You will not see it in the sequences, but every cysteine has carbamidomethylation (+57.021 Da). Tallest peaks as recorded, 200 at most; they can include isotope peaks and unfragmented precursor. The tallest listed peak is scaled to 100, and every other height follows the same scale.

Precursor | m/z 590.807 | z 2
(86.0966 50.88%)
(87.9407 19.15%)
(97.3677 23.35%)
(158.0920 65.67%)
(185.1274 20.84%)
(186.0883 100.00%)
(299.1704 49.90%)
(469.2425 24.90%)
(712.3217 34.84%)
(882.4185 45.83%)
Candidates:
- NAIAVNEHNAK (90%)
Formula: C49H81N17O17
Monoisotopic mass: 1179.5996 Da
Backbone bonds with an ion: 3 of 10
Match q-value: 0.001
Organism: Streptococcus pneumoniae
Measured neutral mass: 1179.599 Da
Peak identities: [(469.24, "y4"), (186.09, "b2"), (299.17, "b3"), (158.09, "a2"), (185.13, "int AI"), (86.10, "imm L/I")]

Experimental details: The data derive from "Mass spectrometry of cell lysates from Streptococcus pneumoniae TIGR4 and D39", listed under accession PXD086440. The study's record names Streptococcus pneumoniae TIGR4 and Streptococcus pneumoniae D39. Sample conditions: strain: D39; genotype: wild type; material: cell lysate; extract: size-exclusion fractions 4-5, >10 kDa, SDS-PAGE band. Digestion enzyme: trypsin. Instrument used: Q Exactive HF.